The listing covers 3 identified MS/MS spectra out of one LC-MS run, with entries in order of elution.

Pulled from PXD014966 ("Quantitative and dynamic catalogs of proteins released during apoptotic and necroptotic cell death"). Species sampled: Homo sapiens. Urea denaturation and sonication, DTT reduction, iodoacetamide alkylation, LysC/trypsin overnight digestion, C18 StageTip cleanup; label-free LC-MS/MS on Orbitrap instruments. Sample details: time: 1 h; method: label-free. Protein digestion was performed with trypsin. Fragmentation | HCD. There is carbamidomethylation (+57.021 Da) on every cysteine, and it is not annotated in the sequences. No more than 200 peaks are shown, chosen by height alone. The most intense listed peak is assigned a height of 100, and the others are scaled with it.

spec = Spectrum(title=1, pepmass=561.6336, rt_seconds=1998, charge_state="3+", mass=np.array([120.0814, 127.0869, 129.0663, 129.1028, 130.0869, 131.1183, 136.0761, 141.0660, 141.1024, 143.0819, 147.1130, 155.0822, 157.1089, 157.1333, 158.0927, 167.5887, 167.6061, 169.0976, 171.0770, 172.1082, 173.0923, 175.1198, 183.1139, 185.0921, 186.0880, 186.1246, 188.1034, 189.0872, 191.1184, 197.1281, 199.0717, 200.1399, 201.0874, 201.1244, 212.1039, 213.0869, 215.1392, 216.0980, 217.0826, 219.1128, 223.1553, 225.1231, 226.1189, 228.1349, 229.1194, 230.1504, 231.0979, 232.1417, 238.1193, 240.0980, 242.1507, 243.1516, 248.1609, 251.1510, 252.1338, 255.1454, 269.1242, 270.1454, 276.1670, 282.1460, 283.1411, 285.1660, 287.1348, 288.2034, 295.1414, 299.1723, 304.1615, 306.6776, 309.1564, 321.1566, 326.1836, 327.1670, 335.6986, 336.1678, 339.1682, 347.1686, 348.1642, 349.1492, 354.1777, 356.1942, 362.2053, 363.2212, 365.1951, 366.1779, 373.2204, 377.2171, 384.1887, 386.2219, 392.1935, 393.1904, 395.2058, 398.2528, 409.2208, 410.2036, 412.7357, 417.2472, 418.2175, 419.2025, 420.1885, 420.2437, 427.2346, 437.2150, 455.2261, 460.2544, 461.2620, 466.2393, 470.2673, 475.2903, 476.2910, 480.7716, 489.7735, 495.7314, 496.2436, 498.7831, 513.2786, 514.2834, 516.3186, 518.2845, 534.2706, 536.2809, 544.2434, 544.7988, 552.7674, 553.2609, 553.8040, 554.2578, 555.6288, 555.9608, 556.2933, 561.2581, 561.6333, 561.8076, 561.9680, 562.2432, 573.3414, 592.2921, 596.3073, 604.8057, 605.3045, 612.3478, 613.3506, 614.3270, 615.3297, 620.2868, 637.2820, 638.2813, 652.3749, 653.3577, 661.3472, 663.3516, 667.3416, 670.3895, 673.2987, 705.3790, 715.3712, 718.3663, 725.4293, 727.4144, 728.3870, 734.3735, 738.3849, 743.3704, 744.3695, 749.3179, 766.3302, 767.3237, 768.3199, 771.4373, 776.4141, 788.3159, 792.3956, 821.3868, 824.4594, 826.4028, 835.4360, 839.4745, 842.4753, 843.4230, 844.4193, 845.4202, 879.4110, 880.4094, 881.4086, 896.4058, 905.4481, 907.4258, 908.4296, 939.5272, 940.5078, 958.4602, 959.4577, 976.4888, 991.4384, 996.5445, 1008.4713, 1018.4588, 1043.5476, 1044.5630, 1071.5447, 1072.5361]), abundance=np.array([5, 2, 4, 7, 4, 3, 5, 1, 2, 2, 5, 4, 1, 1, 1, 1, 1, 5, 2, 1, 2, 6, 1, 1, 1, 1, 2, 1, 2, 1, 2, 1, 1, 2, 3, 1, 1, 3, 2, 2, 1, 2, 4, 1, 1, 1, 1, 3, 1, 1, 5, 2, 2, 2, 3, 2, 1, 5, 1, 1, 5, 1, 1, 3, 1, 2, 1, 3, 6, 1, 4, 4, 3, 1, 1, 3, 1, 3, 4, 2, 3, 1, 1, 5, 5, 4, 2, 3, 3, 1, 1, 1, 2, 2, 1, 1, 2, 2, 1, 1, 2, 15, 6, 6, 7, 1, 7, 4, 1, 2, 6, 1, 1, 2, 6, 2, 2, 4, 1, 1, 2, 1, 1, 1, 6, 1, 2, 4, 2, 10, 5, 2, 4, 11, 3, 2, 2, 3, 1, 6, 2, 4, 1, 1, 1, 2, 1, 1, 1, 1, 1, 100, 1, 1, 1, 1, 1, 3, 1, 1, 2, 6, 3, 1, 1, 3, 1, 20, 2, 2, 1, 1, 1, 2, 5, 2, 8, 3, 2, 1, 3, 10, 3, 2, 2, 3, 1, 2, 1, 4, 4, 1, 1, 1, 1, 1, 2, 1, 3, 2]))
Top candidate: RQLDTETNLHLNTK (90%)
Chemical formula: C70H119N23O25
Bond coverage: 12 of 13
Precursor neutral mass: 1681.879 Da
Assignments:
129.10 y1-H2O
743.37 b6
513.28 b4
612.35 y5
147.11 y1
561.63 precursor+++
958.46 b8
561.97 precursor+++ isotope
475.29 y4
130.09 y1-NH3
614.33 b5
555.96 precursor-NH3+++
959.46 b8 isotope
604.81 b10++
1071.54 b9
362.21 y3
306.68 y5++
744.37 b6 isotope
248.16 y2
191.12 b3-NH3++
839.47 y7
514.28 b4 isotope
613.35 y5 isotope
1043.55 a9
826.40 b7-H2O
556.29 precursor-NH3+++ isotope
555.63 precursor-H2O+++
173.09 y3-NH3++
605.30 b10++ isotope
398.25 b3
536.28 b9++
715.37 a6
725.43 y6
285.17 b2
718.37 b12++
615.33 b5 isotope
363.22 y6++
230.15 y2-H2O
476.29 y4 isotope
661.35 b11++
420.24 y7++

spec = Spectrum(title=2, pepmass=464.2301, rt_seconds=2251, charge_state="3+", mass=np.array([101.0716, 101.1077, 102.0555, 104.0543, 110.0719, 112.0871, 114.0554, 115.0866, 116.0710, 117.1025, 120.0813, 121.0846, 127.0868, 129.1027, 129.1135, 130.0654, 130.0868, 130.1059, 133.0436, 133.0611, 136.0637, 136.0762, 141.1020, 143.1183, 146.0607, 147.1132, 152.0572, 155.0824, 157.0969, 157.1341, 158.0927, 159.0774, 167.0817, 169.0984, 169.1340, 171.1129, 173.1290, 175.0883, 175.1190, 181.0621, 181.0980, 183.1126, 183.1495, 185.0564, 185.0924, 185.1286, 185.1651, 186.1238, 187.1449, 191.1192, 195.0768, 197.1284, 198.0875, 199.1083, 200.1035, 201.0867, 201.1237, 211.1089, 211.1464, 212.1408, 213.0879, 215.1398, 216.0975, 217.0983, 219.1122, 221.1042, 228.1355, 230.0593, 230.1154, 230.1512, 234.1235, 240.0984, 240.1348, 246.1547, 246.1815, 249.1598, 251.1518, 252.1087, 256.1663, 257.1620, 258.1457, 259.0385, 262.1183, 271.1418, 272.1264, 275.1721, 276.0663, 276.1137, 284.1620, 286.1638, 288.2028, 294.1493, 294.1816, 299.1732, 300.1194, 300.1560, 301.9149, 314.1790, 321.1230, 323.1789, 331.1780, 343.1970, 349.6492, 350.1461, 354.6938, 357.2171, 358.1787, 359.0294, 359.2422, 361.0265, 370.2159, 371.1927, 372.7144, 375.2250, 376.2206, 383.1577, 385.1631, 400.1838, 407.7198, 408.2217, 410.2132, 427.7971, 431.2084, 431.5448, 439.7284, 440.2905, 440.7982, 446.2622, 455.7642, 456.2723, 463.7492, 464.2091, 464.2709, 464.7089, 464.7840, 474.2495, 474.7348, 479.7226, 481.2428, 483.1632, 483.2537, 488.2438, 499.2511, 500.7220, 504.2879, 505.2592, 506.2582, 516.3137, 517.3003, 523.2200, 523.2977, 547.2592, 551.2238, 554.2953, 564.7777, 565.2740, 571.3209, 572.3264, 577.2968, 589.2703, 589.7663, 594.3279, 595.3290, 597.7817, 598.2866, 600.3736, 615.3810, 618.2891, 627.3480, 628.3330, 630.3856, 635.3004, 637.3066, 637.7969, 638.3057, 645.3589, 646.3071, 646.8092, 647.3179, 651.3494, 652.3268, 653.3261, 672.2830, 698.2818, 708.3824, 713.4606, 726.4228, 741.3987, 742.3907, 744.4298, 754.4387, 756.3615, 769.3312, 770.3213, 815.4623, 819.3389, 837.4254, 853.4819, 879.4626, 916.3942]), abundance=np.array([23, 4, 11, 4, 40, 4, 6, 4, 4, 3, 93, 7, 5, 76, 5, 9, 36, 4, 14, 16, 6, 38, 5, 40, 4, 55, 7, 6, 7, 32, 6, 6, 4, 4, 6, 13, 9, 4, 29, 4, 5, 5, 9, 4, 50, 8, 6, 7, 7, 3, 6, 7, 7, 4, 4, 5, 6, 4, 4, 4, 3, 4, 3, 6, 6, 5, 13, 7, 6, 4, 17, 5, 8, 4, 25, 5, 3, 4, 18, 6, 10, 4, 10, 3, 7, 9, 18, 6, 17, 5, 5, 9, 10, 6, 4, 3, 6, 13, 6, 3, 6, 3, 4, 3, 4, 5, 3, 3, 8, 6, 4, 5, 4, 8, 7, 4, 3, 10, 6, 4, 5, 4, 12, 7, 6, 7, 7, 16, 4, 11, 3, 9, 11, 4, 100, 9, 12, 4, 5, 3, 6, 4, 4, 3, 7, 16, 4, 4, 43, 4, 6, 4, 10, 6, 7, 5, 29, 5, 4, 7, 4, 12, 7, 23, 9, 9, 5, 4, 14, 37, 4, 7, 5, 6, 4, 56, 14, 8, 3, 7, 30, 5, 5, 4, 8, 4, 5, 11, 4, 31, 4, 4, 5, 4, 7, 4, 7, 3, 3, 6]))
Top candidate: VPSDNHFAFTQK (99%)
Chemical formula: C63H91N17O19
Bond coverage: 10 of 11
Precursor neutral mass: 1389.668 Da
Assignments:
120.08 imm. F
129.10 y1-H2O
147.11 y1
110.07 imm. H
130.09 y1-NH3
101.07 imm. Q
597.78 y10++
256.17 a3
284.16 b3
646.31 y11++
431.21 y11+++
594.33 y5
741.40 y6
551.22 int. PSDNH
258.15 y2-NH3
598.29 y10++ isotope
275.17 y2
646.81 y11++ isotope
197.13 b2
376.22 y3
121.08 imm. F isotope
431.54 y11+++ isotope
589.27 y10-NH3++
595.33 y5 isotope
169.13 a2
257.16 y2-H2O
523.30 y4
637.80 y11-NH3++
439.73 y7++
637.31 y11-H2O++
488.24 y8-NH3++
577.30 y5-NH3
589.77 y10-NH3++ isotope
300.12 int. PSD
101.11 imm. K
Probable co-eluting peptide: NFYQEHPDLAR, 3+, precursor 463.89. Ions: y1 175.12, y2 246.15, b2 262.12, y3 359.24, y5 571.32, y6 708.38, b6 819.34, y7 837.43, b7 916.39

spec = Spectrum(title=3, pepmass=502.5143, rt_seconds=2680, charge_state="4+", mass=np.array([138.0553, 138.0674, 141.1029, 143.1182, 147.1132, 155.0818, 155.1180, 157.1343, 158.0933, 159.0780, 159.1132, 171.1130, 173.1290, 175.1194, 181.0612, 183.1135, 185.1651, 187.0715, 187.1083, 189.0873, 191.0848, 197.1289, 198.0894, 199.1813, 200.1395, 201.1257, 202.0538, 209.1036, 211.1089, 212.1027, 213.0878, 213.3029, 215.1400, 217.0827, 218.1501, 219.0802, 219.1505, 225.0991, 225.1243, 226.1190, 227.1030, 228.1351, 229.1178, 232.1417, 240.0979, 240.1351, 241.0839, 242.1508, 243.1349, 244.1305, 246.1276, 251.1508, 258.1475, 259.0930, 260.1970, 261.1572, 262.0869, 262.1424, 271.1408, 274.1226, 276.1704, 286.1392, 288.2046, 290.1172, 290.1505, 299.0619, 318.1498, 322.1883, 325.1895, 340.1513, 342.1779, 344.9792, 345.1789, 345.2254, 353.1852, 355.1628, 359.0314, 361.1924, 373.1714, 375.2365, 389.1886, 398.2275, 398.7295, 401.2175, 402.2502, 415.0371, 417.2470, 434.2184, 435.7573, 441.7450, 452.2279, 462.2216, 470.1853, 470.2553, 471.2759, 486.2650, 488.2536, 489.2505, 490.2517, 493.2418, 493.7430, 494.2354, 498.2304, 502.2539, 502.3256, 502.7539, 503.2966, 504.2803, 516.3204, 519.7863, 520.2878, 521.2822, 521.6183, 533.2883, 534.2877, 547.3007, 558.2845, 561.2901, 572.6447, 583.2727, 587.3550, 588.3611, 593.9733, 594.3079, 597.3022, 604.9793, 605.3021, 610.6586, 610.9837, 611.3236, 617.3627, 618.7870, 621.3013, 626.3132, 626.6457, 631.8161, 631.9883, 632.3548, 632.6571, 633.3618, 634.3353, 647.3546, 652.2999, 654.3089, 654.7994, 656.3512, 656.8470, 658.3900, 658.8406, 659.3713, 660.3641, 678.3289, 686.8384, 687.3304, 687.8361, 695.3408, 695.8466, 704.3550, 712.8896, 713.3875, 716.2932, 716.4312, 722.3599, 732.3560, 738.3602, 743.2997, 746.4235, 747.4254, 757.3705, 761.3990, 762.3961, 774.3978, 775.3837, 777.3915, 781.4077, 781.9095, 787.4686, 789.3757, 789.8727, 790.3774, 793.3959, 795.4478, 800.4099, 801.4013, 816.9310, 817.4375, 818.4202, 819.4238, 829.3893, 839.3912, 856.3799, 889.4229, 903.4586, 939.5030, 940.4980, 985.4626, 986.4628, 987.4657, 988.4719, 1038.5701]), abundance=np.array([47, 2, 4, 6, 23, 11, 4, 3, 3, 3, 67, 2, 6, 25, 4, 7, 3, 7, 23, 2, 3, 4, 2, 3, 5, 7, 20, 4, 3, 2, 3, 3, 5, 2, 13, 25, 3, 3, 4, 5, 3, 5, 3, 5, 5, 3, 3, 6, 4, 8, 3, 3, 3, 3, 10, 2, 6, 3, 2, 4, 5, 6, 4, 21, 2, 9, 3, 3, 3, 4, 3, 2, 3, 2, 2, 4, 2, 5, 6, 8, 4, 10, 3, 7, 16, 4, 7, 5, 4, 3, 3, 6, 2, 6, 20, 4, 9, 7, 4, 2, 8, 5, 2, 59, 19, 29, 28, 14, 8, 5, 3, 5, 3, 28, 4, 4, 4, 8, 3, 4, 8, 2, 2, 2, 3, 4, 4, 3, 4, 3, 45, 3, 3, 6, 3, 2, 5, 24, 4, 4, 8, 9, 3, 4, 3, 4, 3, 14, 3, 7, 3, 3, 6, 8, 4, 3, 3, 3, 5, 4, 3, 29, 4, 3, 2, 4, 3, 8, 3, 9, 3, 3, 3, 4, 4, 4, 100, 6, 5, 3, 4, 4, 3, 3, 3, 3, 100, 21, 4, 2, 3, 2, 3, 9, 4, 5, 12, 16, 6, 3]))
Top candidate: INM(+15.99)AHLCIVGSHAVNGVAK (99%)
Chemical formula: C85H143N27O25S2
Bond coverage: 16 of 18
Precursor neutral mass: 2006.028 Da
Assignments:
159.11 y3++
632.35 b6-CH4SO
147.11 y1
658.39 y7
218.15 y2
398.23 y8++
939.50 y10
587.36 y6
201.13 y2-NH3
470.26 y10++
519.79 y11++
631.99 y18+++
200.14 a2
712.89 y14++
228.14 b2
521.28 y15+++
713.39 y14++ isotope
656.35 y13++
795.45 y8
633.36 b6-CH4SO isotope
583.27 b5
940.50 y10 isotope
856.38 b7
1038.57 y11
520.29 y11++ isotope
211.11 b2-NH3
816.93 y16++
398.73 y8++ isotope
656.85 y13++ isotope
441.75 y9++
597.30 b17+++
521.62 y15+++ isotope
817.44 y16++ isotope
594.31 y17+++ isotope
593.97 y17+++
588.36 y6 isotope